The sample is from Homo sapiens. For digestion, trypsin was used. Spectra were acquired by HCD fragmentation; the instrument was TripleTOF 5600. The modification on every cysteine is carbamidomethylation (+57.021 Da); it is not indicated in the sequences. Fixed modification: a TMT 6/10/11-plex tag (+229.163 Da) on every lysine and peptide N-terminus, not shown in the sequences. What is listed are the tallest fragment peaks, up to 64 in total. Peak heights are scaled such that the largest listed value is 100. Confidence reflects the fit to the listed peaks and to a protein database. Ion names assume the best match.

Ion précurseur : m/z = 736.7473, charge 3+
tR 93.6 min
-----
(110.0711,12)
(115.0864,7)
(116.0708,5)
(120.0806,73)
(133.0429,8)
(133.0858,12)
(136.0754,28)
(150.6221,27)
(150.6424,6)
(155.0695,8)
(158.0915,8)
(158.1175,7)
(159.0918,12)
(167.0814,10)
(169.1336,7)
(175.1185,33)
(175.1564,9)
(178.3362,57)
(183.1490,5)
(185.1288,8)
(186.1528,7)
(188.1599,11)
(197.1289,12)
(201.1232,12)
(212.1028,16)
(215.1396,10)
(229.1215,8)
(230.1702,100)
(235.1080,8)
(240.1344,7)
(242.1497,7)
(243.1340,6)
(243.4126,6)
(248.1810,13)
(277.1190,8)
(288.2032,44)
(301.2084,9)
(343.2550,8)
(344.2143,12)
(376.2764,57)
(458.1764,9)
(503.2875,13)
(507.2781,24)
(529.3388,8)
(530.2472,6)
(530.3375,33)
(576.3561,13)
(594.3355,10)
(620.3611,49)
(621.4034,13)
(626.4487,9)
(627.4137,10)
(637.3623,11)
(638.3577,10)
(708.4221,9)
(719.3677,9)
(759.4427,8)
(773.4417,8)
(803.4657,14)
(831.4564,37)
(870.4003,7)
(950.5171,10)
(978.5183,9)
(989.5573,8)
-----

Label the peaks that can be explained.
175.12	y1 +R
288.20	y2 +L
803.47	y7
989.56	y9 +SV
344.21	b1 +N
507.28	b2 +Y
620.36	b3 +L
831.46	b5 +PN
978.52	b6 +F
158.09	y1-NH3
120.08	immonium F
136.08	immonium Y
230.17	tag ion

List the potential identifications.
NYLPNFIQSVLSSIDLR
Estimated confidence: 0.99

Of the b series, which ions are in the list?
b1, b2, b3, b5 and b6.

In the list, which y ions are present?
y1, y2, y7 and y9.